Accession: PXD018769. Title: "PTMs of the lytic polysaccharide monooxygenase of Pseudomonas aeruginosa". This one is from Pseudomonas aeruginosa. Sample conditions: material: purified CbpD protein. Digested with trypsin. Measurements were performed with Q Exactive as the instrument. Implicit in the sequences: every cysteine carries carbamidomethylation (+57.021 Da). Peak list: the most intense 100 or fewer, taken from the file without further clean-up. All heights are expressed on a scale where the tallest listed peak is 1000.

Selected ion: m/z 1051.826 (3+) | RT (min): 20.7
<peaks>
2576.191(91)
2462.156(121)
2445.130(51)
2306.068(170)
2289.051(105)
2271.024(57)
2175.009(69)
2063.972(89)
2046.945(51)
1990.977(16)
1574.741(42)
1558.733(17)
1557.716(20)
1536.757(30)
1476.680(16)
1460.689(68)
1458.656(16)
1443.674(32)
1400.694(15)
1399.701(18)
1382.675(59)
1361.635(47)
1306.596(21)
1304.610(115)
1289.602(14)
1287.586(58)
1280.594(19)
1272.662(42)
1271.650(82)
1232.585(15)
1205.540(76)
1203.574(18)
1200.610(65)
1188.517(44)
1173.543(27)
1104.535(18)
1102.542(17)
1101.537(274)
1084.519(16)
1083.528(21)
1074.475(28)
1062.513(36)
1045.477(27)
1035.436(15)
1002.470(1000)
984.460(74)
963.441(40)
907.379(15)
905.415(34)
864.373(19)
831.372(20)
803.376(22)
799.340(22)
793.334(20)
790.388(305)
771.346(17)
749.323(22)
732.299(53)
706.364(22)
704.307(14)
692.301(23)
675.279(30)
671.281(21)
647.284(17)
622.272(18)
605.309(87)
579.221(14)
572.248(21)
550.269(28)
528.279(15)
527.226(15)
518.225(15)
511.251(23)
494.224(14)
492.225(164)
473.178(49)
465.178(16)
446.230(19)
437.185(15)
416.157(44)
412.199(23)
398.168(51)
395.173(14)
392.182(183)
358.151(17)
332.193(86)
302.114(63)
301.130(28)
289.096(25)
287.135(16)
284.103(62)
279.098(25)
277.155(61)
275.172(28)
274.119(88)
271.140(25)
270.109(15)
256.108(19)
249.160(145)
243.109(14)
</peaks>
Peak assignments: 275.17 is y3, 332.19 is y4, 492.23 is y5, 605.31 is y6, 790.39 is y8, 905.42 is y9, 1002.47 is y10, 1101.54 is y11, 1200.61 is y12, 1271.65 is y13, 1399.70 is y14, 1536.76 is y15, 2063.97 is y21, 2306.07 is y23, 2462.16 is y25, 2576.19 is y26, 277.16 is b2, 392.18 is b3, 692.30 is b5, 749.32 is b6, 984.46 is y10-H2O, 1083.53 is y11-H2O, 1382.68 is y14-NH3, 2046.95 is y21-NH3, 2175.01 is y22-NH3, 2289.05 is y23-NH3, 2445.13 is y25-NH3, 675.28 is b5-NH3, 732.30 is b6-NH3, 831.37 is b7-NH3, 1173.54 is b22-H2O^2, 249.16 is a2, 243.11 is internal NQ, 270.11 is internal PDG, 271.14 is internal NGV, 274.12 is internal DW-CO, 279.10 is internal YD, 289.10 is internal CGA, 301.13 is internal WN, 302.11 is internal DW, 358.15 is internal WNG, 398.17 is internal PDGQ, 416.16 is internal DWN, 465.18 is internal YDW, 473.18 is internal DWNG, 511.25 is internal PDGQL, 579.22 is internal YDWN, 671.28 is internal PDGQLC, 1102.54 is y11 isotope, 1272.66 is y13 isotope, 1400.69 is y14 isotope
Peptide candidates:
1. LYDWNGVNQGNANGNHQAVVPDGQLCGAGK, probability 99%
PTMs: only the fixed ones
Molecular formula: C133H201N43O45S
Share of listed intensity explained: 76%
Species: Pseudomonas aeruginosa
Neutral mass: 3152.456 Da
Stretches of unproven order: L1-Y2, N8-Q9, G10-N15, G23-Q24, A28-K30